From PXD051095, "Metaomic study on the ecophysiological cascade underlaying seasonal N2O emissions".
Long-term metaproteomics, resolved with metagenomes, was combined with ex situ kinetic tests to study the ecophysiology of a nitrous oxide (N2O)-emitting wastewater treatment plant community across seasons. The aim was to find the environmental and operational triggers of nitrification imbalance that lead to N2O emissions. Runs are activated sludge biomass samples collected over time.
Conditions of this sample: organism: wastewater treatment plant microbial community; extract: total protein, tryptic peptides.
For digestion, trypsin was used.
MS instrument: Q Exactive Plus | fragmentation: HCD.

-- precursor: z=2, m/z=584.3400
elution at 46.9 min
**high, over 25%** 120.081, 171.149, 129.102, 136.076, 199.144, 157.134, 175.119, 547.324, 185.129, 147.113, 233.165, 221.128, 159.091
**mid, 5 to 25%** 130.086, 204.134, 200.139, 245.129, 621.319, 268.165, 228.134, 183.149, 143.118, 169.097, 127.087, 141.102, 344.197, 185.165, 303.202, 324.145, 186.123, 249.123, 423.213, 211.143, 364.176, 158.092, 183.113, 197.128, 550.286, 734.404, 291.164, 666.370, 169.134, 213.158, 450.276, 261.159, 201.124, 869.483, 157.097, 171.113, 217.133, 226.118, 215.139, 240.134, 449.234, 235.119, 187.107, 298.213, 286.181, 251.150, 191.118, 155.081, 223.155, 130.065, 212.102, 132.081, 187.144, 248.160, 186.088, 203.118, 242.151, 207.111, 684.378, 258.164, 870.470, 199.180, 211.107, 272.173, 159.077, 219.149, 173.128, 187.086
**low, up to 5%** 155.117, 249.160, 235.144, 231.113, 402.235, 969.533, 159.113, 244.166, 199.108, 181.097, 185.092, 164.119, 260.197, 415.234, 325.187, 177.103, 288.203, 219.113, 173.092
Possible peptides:
1. VVVWHPFVGK [0.99]
Formula: C59H86N14O11 | Calculated monoisotopic mass: 1166.6600 Da | Mass error: +4.6 ppm | Intensity explained: 39% | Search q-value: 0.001 | Stretches of unproven order: none
Fragment matches:
y1 +K: 147.113
y2 +G: 204.134
y3 +V: 303.202
y4 +F: 450.276
y5 +P: 547.324
y6 +H: 684.378
y7 +W: 870.470
y8 +V: 969.533
b2 +VV: 199.144
b3 +V: 298.213
y1-H2O: 129.102
y1-NH3: 130.086
y2-H2O: 186.123
y2-NH3: 187.107
a2: 171.149
internal PFV: 344.197
internal VWH: 423.213
immonium F: 120.081
immonium W: 159.091